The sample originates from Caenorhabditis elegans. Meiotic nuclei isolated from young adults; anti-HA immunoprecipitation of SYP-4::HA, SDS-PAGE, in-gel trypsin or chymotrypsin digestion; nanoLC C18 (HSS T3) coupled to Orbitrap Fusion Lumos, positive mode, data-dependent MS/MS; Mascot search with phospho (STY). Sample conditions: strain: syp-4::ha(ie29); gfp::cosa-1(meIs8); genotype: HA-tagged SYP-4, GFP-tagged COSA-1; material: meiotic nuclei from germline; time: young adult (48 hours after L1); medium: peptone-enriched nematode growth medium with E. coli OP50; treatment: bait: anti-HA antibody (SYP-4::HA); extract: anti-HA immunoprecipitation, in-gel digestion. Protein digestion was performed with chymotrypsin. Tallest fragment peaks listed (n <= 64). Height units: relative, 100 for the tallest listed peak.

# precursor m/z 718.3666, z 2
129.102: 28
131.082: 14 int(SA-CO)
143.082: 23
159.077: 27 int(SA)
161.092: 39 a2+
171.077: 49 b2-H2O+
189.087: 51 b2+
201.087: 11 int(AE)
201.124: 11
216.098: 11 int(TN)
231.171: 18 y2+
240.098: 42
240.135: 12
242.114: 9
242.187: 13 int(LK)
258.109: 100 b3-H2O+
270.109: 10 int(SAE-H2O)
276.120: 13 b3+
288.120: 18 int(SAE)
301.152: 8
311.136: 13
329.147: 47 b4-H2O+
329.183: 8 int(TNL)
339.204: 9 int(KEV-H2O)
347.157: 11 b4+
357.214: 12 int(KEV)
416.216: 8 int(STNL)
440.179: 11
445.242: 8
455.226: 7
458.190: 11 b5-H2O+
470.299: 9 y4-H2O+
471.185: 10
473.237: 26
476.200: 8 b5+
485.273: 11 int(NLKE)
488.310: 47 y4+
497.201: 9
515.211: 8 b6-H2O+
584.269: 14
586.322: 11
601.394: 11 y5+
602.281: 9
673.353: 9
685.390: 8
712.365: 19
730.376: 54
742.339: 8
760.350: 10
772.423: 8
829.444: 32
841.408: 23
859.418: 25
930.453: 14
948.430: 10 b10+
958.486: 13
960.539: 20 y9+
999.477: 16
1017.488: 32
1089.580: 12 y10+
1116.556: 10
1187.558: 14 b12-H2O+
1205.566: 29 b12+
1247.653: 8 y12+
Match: STSAEGSTNLKEVL - 99%
Formula: C59H102N16O25
Theoretical neutral mass: 1434.7202 Da
Matched intensity: 56%
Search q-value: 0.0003
Protein match: Probable citrate synthase, mitochondrial (cts-1, P34575)
Organism: Caenorhabditis elegans
Measured neutral mass: 1434.719 Da
Order taken from the database: S1-T2, G6-N9, K11-E12, V13-L14